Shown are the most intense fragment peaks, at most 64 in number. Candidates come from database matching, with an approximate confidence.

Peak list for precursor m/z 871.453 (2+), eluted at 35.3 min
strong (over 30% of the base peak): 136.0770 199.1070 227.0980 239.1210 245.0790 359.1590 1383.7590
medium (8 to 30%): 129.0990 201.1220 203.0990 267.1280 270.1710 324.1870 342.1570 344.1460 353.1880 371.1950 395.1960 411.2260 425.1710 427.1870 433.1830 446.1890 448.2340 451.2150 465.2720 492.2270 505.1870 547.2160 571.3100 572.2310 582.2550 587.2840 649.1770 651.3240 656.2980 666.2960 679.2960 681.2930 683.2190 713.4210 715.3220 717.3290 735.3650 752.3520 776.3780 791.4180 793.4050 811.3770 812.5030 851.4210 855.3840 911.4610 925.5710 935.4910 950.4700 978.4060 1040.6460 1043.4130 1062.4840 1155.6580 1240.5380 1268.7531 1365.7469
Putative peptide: LKQLETVLDDLDPEN, highly likely, 90%
PTMs: none
Chemical formula: C75H124N18O29
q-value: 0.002
Organism: Homo sapiens
Precursor neutral mass: 1740.891 Da
Fragment annotation: 245.08 y2-NH3; 344.15 LDD internal; 353.19 QLE-H2O internal; 359.16 y3; 371.20 QLE internal; 587.28 y5; 713.42 b6; 812.50 b7; 925.57 b8; 1040.65 b9; 1155.66 b10; 1268.75 b11; 1365.75 b12-H2O; 1383.76 b12

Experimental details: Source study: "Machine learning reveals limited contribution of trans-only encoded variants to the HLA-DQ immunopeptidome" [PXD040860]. Sample: Homo sapiens. The sample: run type: fraction series; strain: IHW09063; material: HLA-homozygous B lymphoblastoid cells; medium: RPMI with 15% fetal bovine serum and sodium pyruvate; extract: HLA-DQ-bound peptides (SPVL3 antibody affinity eluate); fraction: RP-HPLC fraction 24. Sample preparation did not include digestion with a protease. Spectrometer: TripleTOF 5600.